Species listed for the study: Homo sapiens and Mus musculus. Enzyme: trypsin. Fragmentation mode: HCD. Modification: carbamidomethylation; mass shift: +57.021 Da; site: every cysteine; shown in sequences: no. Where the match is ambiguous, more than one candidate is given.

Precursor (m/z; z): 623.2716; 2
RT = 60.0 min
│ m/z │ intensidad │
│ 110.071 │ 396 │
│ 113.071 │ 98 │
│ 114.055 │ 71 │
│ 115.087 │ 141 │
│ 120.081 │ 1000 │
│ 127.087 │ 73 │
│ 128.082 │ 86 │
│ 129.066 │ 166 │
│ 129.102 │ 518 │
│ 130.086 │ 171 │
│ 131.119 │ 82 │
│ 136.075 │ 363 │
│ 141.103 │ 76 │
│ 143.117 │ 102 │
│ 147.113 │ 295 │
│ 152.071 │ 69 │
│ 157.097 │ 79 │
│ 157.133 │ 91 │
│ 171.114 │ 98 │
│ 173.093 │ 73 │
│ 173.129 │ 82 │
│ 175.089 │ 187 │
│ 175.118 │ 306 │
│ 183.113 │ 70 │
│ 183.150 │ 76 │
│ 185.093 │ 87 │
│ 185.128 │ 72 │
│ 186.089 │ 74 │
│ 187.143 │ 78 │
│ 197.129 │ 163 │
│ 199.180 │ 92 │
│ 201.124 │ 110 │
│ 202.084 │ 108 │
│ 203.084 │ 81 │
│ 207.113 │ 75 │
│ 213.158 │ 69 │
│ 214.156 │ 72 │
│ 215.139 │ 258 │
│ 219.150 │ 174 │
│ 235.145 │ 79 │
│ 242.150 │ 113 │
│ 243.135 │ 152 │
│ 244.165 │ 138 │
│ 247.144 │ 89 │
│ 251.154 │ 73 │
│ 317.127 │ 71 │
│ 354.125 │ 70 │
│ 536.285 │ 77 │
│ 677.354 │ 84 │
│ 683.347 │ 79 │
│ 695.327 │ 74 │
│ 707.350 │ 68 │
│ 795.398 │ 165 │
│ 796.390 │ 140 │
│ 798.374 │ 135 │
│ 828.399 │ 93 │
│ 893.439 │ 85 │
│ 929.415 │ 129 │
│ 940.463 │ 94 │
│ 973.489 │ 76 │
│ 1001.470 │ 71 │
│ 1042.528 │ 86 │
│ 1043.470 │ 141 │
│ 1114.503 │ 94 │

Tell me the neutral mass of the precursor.
1244.529 Da, where the mass equals 2 times (m/z − 1.00728).

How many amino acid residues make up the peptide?
A total of 10 residues.

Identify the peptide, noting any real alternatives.
MANMDFVFDR
Estimated confidence: 99%
Other candidates: none close

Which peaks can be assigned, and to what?
y1 +R: 175.118
y4 +VFD: 536.285
y5 +F: 683.347
y6 +D: 798.374
y7 +M: 929.415
y9 +AN: 1114.503
b2 +MA: 203.084
b3 +N: 317.127
a2: 175.089
imm(F): 120.081

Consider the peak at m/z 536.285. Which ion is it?
m/z 536.285 is due to y4, that is, the last 4 residues (VFDR), charge 1+.